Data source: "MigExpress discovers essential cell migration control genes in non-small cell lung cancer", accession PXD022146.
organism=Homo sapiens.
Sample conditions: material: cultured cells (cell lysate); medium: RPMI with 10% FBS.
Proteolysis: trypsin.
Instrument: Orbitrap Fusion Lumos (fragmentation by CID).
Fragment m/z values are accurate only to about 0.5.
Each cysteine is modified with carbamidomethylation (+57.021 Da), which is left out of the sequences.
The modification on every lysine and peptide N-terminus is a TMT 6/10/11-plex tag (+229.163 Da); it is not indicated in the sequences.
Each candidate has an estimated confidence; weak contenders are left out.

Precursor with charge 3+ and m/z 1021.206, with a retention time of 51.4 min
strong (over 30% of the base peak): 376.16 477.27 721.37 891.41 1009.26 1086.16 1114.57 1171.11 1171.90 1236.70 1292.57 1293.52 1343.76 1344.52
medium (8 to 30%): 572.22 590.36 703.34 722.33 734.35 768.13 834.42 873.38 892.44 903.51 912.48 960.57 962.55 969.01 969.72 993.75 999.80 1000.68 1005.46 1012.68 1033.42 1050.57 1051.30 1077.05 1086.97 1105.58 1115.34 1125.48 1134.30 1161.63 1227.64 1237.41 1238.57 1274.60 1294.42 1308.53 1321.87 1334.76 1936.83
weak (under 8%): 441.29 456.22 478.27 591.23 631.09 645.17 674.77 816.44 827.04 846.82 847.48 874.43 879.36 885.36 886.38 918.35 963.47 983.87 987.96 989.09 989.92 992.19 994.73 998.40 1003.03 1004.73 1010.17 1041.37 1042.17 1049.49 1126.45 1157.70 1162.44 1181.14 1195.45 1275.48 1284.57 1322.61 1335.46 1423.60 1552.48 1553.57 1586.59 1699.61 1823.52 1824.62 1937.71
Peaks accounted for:
y1	376.16
y2	477.27
y2+i	478.27
y3	590.36
y3+i	591.23
y4-H2O	703.34
y4	721.37
y4+i	722.33
y5-H2O	816.44
y5	834.42
b14-H2O^2	846.82
y14^2	885.36
y6	891.41
y6+i	892.44
b15-H2O^2	903.51
b15^2	912.48
y7	962.55
y7+i	963.47
b16^2	969.01
b7	1005.46
b17^2	1050.57
b18-H2O^2	1077.05
b18^2	1086.16
b19-H2O^2	1105.58
b19^2	1114.57
y8	1125.48
y8+i	1126.45
b20^2	1171.11
b21-H2O^2	1227.64
b21^2	1236.70
b10-H2O	1274.60
b10	1292.57
b22^2	1293.52
y10-NH3 or b23-H2O^2	1334.76
b23^2	1343.76
b16	1936.83
b16+i	1937.71
Top hit: TVDGM[+15.9949]QQEGTPYTGILYAGIMLTK
Conf.: high
Mods: oxidation on M5
Formula: C130[13C]8H223N29[15N]2O42S2
Calculated monoisotopic mass: 3060.5917 Da
Matched intensity: 59%
Cleavages seen: 11 of 23
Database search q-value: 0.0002
Protein's organism: Homo sapiens
Neutral mass: 3060.596 Da